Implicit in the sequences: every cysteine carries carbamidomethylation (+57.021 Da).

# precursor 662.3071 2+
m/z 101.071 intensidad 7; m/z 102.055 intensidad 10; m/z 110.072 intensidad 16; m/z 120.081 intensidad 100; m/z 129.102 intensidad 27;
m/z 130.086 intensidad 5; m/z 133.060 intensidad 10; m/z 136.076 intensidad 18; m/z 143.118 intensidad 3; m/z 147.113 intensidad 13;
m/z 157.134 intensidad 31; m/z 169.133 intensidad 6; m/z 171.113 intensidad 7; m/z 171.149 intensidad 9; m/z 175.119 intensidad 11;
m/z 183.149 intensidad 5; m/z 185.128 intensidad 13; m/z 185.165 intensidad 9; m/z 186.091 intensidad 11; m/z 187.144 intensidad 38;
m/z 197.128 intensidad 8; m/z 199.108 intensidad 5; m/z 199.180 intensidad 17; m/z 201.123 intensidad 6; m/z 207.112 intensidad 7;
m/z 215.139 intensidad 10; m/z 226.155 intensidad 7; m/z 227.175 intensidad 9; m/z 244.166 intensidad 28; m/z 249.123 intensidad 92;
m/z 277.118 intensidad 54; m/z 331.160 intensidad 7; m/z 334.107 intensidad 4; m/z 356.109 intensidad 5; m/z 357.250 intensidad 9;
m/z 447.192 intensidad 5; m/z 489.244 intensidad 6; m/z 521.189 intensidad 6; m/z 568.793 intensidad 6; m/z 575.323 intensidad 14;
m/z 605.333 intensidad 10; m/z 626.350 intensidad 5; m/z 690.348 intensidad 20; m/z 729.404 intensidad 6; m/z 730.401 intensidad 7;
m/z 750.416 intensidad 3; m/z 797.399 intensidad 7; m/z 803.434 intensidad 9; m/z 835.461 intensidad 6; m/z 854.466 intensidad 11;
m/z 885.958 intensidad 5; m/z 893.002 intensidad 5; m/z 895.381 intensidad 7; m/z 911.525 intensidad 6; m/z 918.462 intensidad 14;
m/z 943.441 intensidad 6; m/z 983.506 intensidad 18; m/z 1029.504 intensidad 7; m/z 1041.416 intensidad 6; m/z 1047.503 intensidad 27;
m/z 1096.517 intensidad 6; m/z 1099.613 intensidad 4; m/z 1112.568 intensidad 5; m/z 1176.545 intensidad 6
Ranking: {"FEEDLDAM[Oxidation]LPK": 0.90}
Theoretical neutral mass: 1322.6064 Da
Error: -5.1 ppm
Intensity explained: 56%
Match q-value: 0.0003
Order not shown by the fragments: A7-M8
Interpreted peaks: Imm-E 102.055; Imm-F 120.081; y1-18 129.102; y1-17 130.086; y1 147.113; y2-18 226.155; y2 244.166; a2 249.123; b2 277.118; internal DAM[Oxidation] 334.107; y3 357.250; internal LDAM[Oxidation] 447.192; b4 521.189; y5 575.323; y6-64 626.350; y6 690.348; y7 803.434; y8-64 854.466; y8 918.462; y9-64 983.506; y9 1047.503; y10 1176.545

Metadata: Proteolysis: trypsin. MS instrument: Q Exactive HF.